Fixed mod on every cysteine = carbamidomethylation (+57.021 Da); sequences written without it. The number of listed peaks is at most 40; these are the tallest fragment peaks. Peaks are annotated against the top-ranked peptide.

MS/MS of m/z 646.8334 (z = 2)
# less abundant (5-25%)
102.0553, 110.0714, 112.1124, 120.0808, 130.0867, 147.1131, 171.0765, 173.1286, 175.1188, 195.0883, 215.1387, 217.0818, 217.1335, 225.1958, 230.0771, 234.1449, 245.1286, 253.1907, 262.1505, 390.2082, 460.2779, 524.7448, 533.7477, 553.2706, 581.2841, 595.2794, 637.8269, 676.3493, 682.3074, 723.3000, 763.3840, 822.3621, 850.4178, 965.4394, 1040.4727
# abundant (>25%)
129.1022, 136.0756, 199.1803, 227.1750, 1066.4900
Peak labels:
102.0553  imm(E)
129.1022  y1-H2O
130.0867  y1-NH3
147.1131  y1
199.1803  a2
215.1387  LT internal
217.0818  TD internal
227.1750  b2
460.2779  y4
524.7448  y10-H2O++
533.7477  y10++
581.2841  y11-H2O++
637.8269  p-H2O++
676.3493  y6
763.3840  y7
850.4178  y8
965.4394  y9
1066.4900  y10
Matches: {"LLTDSSTDALEK": "99%"}
Formula: C54H93N13O23; Mass error: +1.2 ppm; Explained intensity: 65%; Cleavages seen: 7 of 11; Order taken from the database: T7-D8, A9-E11

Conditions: The sample under study is from Homo sapiens. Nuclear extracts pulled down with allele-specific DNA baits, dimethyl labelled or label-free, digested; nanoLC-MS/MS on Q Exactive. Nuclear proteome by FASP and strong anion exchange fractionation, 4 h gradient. The sample: strain: LoVo. Digest: trypsin. Method used for fragmentation: HCD.